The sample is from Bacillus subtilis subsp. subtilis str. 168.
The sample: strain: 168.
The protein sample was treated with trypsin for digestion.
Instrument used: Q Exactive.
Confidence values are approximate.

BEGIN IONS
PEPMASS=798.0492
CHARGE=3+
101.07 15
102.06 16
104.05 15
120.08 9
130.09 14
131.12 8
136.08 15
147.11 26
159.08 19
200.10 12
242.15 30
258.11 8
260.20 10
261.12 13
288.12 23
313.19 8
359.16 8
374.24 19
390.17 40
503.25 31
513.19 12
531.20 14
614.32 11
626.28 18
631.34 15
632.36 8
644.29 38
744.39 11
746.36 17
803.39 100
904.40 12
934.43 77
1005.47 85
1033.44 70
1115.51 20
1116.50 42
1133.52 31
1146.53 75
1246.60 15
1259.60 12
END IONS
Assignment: TGEAGDLPYEILQAMGDQENIK
Reliability: 0.99
Lower-ranked matches: none
Formula: C102H162N26O38S
Mass error: -0.3 ppm
Matched intensity: 98%
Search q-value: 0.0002
Taxon: Bacillus subtilis
Measured neutral mass: 2391.126 Da
Labelled peaks:
Imm-Q: 101.07
Imm-E: 102.06
Imm-M: 104.05
y1-NH3: 130.09
Imm-Y: 136.08
y1: 147.11
b2: 159.08
int. QA: 200.10
int. LQ: 242.15
int. QE: 258.11
y2: 260.20
int. PY: 261.12
b3: 288.12
int. LQA: 313.19
b4: 359.16
y3: 374.24
int. PYE: 390.17
int. LPYE: 503.25
b6-H2O: 513.19
b6: 531.20
y5-NH3: 614.32
b7-H2O: 626.28
y5: 631.34
b7: 644.29
int. PYEILQ: 744.39
y6: 746.36
y7: 803.39
b9: 904.40
y8: 934.43
y9: 1005.47
b10: 1033.44
y10-H2O: 1115.51
y10-NH3: 1116.50
y10: 1133.52
b11: 1146.53
y11: 1246.60
b12: 1259.60